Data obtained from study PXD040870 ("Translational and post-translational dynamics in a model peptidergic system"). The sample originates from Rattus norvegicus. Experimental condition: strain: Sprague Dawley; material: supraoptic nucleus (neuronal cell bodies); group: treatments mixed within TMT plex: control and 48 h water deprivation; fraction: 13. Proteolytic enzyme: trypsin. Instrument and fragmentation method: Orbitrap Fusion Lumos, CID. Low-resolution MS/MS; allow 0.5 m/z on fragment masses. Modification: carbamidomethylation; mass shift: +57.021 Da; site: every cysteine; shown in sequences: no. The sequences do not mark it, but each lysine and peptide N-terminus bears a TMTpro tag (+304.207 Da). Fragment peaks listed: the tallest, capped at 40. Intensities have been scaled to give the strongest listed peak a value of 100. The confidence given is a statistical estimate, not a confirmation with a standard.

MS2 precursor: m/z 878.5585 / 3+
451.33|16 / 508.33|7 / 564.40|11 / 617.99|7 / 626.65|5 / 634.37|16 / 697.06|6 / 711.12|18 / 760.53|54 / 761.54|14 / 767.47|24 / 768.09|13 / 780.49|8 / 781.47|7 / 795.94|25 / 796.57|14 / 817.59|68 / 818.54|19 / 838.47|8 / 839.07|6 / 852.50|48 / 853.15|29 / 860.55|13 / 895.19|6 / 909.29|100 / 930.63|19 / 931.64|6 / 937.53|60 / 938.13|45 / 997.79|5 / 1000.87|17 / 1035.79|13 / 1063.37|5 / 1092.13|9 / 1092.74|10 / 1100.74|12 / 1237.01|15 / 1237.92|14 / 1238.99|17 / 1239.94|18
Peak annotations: 451.33 is y1, 564.40 is y2, 760.53 is y4, 817.59 is y5, 930.63 is y6, 1100.74 is y8, 1000.87 is y13++, 634.37 is b3, 617.99 is b6++, 711.12 is b7++, 767.47 is b8++, 795.94 is b9++, 852.50 is b10++, 909.29 is b11++, 937.53 is b12++, 1035.79 is b14++, 1092.13 is b15++, 761.54 is y4 isotope, 818.54 is y5 isotope, 931.64 is y6 isotope
Peptide call: TIDKPAWLGLLGPVIK (near certain, 99%)
Chemical formula: C107[13C]21H212N22[15N]6O29
Precursor mass error: +1.3 ppm
Bond coverage: 10 of 15
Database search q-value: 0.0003
Species: Rattus norvegicus
Precursor neutral mass: 2632.654 Da
Order taken from the database: T1-D3, K4-A6, P13-V14